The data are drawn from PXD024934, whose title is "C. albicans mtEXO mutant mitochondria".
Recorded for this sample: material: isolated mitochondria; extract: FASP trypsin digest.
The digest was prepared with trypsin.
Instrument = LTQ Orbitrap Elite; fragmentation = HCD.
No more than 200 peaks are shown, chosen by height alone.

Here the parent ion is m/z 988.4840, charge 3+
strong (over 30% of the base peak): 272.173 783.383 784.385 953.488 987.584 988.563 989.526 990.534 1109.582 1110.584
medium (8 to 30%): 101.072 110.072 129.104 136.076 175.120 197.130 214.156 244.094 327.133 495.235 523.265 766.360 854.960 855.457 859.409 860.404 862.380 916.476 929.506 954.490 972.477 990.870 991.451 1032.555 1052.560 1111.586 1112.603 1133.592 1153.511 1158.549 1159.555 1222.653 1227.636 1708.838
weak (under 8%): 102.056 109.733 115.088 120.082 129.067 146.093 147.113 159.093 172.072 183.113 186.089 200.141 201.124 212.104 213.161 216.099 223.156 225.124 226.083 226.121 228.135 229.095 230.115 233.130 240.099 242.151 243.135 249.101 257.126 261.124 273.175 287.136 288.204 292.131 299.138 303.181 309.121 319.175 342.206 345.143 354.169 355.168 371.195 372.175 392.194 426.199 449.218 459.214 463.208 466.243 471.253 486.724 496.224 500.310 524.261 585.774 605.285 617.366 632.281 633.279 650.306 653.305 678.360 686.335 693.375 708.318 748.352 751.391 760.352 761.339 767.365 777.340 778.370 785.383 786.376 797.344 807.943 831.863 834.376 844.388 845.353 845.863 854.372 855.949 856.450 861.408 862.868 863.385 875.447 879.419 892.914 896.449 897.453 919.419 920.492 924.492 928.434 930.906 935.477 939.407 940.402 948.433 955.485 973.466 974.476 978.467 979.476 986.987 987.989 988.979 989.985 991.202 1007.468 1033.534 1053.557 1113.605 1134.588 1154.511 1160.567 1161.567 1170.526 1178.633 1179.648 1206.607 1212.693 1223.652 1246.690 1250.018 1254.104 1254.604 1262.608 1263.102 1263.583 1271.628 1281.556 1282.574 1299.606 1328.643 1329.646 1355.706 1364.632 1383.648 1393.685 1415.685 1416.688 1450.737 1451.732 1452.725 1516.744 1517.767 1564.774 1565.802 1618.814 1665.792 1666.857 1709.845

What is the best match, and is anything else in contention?
1. QQQQHQTQYQTNGGNIGVGLPYGFGSR (confidence 0.99)

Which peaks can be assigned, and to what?
101.072 a1, 110.072 imm H, 120.082 imm F, 136.076 imm Y, 172.072 internal NG, 175.120 y1, 200.141 internal NI-28, 212.104 internal QT-18, 216.099 internal TN, 228.135 internal NI, 229.095 internal NGG, 230.115 internal QT, 233.130 internal PY-28, 240.099 b2-17, 257.126 b2, 261.124 internal PY, 292.131 internal QY, 319.175 y3, 392.194 y7^2, 449.218 y4-17, 466.243 y4, 495.235 b4-18, 496.224 b4-17, 523.265 y5, 585.774 b9^2, 632.281 b5-18, 633.279 b5-17, 650.306 b5, 686.335 y6, 748.352 b12-18^2, 760.352 b6-18, 761.339 b6-17, 766.360 y7-17, 767.365 y7-17 iso1, 777.340 b13-17^2, 778.370 b6, 783.383 y7, 784.385 y7 iso1, 785.383 y7 iso2, 862.380 b7-17, 862.868 b15-17^2, 863.385 b7-17 iso1, 879.419 b7, 919.419 b16-17^2, 935.477 y9-18, 953.488 y9, 954.490 y9 iso1, 955.485 y9 iso2, 979.476 a8, 1007.468 b8, 1052.560 y10, 1053.557 y10 iso1, 1109.582 y11, 1110.584 y11 iso1, 1111.586 y11 iso2, 1153.511 b9-17, 1154.511 b9-17 iso1, 1170.526 b9, 1222.653 y12, 1223.652 y12 iso1, 1281.556 b10-17, 1450.737 y15, 1451.732 y15 iso1, 1452.725 y15 iso2, 1564.774 y16

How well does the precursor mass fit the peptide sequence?
Compared with the calculated m/z (988.4763), the error amounts to +7.8 ppm.

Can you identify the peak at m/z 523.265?
At m/z 523.265 the ion is y5, which denotes the last 5 residues (GFGSR), charge 1+.

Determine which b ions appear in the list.
b2, b5, b6, b7, b8 and b9.